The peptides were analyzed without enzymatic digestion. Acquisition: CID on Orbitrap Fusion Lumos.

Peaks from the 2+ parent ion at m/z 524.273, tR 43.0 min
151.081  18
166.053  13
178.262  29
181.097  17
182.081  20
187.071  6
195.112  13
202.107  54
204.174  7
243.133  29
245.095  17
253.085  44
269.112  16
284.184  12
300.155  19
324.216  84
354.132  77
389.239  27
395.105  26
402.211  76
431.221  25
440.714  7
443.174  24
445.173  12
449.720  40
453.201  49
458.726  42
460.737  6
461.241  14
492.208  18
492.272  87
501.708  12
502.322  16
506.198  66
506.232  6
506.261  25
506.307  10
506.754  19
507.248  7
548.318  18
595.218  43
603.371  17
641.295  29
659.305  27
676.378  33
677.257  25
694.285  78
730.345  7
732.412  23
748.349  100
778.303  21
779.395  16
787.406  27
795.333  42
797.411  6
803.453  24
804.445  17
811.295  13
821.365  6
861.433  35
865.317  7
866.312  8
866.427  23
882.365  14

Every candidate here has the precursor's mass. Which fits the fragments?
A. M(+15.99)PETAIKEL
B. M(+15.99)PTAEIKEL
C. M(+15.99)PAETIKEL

C, M(+15.99)PAETIKEL.

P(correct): 0.99
Peak identities:
389.239 y3 +KEL
502.322 y4 +I
603.371 y5 +T
732.412 y6 +E
803.453 y7 +A
245.095 b2 +M(+15.99)P
445.173 b4 +AE
659.305 b6 +TI
787.406 b7 +K
458.726 b8^2 +E
243.133 y2-H2O
181.097 b2-CH4SO
641.295 b6-H2O
449.720 b8-H2O^2
492.272 precursor-CH4SO^2
Likely also present: DAISKTYSY [z=2] - y1 182.081, b2 187.071, y2 269.112, b3 300.155, y6 748.349, b7 779.395, y7 861.433, b8 866.427